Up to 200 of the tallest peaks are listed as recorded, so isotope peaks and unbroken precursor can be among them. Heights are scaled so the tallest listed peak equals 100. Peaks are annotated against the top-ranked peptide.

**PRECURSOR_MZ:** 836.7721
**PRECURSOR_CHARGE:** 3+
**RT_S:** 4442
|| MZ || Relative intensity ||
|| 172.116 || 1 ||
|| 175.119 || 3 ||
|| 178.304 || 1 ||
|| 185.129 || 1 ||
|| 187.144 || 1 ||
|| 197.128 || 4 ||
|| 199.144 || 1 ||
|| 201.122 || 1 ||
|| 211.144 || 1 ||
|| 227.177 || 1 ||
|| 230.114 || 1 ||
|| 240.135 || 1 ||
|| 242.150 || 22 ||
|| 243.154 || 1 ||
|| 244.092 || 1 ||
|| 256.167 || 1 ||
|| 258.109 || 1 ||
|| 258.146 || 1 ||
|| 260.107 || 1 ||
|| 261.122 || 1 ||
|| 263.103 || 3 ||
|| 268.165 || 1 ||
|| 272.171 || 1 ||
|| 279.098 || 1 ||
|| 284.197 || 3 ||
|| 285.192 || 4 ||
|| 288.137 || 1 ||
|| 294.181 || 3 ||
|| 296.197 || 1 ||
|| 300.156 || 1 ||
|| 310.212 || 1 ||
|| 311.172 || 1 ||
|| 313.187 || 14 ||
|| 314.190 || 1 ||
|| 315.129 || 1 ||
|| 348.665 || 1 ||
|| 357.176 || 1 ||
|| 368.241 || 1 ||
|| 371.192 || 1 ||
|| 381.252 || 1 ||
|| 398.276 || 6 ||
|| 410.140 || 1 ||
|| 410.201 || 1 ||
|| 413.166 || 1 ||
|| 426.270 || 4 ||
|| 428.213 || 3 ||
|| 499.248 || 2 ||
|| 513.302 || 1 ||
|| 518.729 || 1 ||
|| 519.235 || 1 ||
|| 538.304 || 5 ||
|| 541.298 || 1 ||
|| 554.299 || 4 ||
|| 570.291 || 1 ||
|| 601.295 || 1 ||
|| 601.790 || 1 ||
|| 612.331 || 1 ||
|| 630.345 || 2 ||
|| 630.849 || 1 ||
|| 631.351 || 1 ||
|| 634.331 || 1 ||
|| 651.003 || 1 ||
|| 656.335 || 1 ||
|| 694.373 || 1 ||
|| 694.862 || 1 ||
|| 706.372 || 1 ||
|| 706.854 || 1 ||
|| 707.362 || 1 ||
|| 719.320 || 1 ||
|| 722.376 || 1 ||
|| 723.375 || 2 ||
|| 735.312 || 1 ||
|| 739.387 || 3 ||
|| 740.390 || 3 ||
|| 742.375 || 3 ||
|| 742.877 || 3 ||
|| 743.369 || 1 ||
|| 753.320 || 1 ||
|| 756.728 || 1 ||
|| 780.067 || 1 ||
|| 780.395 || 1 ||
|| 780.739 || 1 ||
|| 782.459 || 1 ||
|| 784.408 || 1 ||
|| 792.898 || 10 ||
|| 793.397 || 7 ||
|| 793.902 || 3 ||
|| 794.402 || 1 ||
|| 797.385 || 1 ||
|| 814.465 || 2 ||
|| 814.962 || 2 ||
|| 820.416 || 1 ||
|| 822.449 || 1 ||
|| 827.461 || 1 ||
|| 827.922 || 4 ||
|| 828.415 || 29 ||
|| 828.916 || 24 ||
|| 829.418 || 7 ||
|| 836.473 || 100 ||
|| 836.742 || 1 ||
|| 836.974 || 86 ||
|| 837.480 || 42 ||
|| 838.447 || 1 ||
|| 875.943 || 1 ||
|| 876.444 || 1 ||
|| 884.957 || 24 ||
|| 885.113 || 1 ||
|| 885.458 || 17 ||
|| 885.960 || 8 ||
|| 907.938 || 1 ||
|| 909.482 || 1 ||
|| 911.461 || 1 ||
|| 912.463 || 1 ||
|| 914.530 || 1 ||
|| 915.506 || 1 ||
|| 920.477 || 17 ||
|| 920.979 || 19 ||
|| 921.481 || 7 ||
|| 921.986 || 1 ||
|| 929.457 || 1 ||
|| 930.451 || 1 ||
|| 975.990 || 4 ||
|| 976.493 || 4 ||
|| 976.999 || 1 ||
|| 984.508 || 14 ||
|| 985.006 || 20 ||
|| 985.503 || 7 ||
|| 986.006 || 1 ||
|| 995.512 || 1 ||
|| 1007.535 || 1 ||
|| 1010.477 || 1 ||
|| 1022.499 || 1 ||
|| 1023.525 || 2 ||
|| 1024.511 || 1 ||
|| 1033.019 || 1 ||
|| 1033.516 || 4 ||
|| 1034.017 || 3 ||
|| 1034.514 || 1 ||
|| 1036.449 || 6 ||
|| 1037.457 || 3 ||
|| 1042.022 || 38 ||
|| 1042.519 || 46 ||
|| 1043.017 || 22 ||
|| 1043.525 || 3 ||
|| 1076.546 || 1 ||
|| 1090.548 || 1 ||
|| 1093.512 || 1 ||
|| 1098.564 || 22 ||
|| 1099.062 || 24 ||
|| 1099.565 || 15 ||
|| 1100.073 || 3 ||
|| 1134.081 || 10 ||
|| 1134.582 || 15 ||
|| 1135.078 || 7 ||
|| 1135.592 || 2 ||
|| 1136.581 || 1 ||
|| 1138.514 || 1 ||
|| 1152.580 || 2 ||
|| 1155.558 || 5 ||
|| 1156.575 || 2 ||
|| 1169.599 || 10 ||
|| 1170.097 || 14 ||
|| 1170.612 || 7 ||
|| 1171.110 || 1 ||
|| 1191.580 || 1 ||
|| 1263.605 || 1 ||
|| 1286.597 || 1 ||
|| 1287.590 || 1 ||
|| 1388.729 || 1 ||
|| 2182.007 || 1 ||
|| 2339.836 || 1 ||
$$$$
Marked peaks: 1042.519 [y20(2+) iso1], 1042.022 [y20(2+)], 828.415 [y8], 884.957 [y17(2+)], 1099.062 [y21(2+) iso1], 1043.017 [y20(2+) iso2], 242.150 [b3], 1098.564 [y21(2+)], 985.006 [y19(2+) iso1], 920.979 [y18(2+) iso1], 920.477 [y18(2+)], 885.458 [y17(2+) iso1], 1134.582 [y22(2+) iso1], 1099.565 [y21(2+) iso2], 313.187 [b4], 984.508 [y19(2+)], 1170.097 [y23(2+) iso1], 792.898 [y15(2+)], 1134.081 [y22(2+)], 1169.599 [y23(2+)], 885.960 [y17(2+) iso2], 1135.078 [y22(2+) iso2], 829.418 [y8 iso1], 985.503 [y19(2+) iso2], 921.481 [y18(2+) iso2], 793.397 [y15(2+) iso1], 398.276 [a5], 1155.558 [y11], 976.493 [y19-NH3(2+) iso1], 285.192 [a4], 975.990 [y19-NH3(2+)], 426.270 [b5], 1033.516 [y20-NH3(2+)], 175.119 [y1], 1100.073 [y21(2+) iso3], 1043.525 [y20(2+) iso3], 1034.017 [y20-NH3(2+) iso1], 742.877 [y14(2+) iso1], 793.902 [y15(2+) iso2], 428.213 [ALDQ internal], 742.375 [y14(2+)], 780.395 [y23(3+) iso1], 371.192 [AALD internal], 256.167 [IAA internal], 780.067 [y23(3+)], 185.129 [IA internal], 722.376 [b8-H2O], 707.362 [y13(2+) iso1], 315.129 [DQA internal], 929.457 [y9], 986.006 [y19(2+) iso3], 1034.514 [y20-NH3(2+) iso2], 976.999 [y19-NH3(2+) iso2], 1033.019 [y20-H2O(2+)], 244.092 [DQ internal], 634.331 [y6], 706.854 [y13(2+)], 243.154 [b3 iso1], 656.335 [y12(2+)], 314.190 [b4 iso1], 541.298 [b6], 357.176 [LDQ internal], 921.986 [y18(2+) iso3], 300.156 [ALD internal], 794.402 [y15(2+) iso3], 513.302 [a6], 272.171 [y2]
Interpretation: GIAALDQAIATATRPETGHGASFPR (0.99)
PTMs: none | Monoisotopic mass: 2507.2881 Da | Mass error: +2.5 ppm | Bonds covered: 17 of 24 | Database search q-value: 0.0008 | Protein: Transcriptional regulator, MarR family (Pden_3545, A1B7X1) | Protein positions: 131-155 | Observed mass: 2507.294 Da

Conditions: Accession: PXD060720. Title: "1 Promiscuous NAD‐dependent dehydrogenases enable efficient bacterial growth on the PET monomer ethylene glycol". In terms of species, the sample is from Paracoccus denitrificans SD1. Sample conditions: material: cells. Proteolytic enzyme: trypsin. Fragmentation by HCD; spectra measured on Orbitrap Exploris 480.